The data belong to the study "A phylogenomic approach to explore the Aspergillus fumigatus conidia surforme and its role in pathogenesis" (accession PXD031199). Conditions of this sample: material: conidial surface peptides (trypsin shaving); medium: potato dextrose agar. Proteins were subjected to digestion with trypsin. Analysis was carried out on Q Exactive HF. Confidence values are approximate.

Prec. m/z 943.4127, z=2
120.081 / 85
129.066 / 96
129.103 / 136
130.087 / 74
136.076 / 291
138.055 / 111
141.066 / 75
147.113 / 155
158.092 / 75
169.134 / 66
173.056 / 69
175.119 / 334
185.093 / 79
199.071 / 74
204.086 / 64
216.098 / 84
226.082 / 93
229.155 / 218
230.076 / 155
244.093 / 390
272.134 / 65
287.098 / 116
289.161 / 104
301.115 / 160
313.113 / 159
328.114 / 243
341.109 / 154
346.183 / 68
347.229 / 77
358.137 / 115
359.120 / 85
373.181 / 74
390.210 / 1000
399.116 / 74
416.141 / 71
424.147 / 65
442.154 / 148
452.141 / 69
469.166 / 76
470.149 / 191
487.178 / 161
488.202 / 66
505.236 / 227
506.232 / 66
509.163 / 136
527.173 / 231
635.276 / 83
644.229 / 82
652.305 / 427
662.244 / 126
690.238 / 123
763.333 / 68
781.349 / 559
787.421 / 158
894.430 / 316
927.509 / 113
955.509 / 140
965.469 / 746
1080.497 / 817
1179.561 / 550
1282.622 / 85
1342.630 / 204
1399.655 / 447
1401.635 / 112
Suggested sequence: AGDNEGYVDAIEFDTNR - high
Mods: none | Precursor mass error: -0.9 ppm | Share of listed intensity explained: 74% | Bonds covered: 15 of 16 | From protein: Griffithsin (ALT_9047, A0AAN4PT51) | Observed mass: 1884.811 Da | Residues the ladder does not order: A1-G2
Annotated peaks:
120.081  imm F
129.066  b2
136.076  imm Y
158.092  y1-NH3
173.056  internal-GD
175.119  y1
216.098  a3
226.082  b3-H2O
230.076  internal-DN
244.093  b3
272.134  y2-NH3
287.098  internal-GDN
289.161  y2
301.115  internal-NEG
341.109  b4-NH3
358.137  b4
359.120  internal-DNE
373.181  y3-NH3
390.210  y3
416.141  internal-GDNE
469.166  b5-H2O
470.149  b5-NH3
487.178  b5
505.236  y4
527.173  b6-NH3
635.276  y5-NH3
652.305  y5
690.238  b7-NH3
763.333  y6-H2O
781.349  y6
894.430  y7
965.469  y8
1080.497  y9
1179.561  y10
1342.630  y11
1399.655  y12